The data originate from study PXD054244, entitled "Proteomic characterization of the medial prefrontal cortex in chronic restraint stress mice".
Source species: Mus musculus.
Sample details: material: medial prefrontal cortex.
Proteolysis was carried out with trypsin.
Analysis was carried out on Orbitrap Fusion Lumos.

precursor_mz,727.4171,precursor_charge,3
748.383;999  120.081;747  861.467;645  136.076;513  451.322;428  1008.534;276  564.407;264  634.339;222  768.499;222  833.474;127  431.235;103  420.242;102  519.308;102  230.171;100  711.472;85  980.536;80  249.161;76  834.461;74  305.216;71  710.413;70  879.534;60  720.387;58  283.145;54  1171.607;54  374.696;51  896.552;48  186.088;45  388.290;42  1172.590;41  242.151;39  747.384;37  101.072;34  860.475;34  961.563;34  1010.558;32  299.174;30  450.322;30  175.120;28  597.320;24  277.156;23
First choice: (+304.21)-DVDNLFYLQGFLK(+304.21) (0.99)
Calculated monoisotopic mass: 2179.2174 Da; Error: +5.5 ppm; Matched intensity: 88%; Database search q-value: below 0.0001; Taxon: Mus musculus
Annotated peaks:
748.383 b4
120.081 immonium F
861.467 b5
136.076 immonium Y
451.322 y1
1008.534 b6
564.407 y2
634.339 b3
768.499 y4
833.474 a5
420.242 b1
519.308 b2
711.472 y3
980.536 a6
249.161 int YL-CO
305.216 cleaved tag
879.534 y5-NH3
720.387 a4
1171.607 b7
896.552 y5
186.088 int QG
242.151 int LQ
101.072 immonium Q
299.174 int LQG
277.156 int YL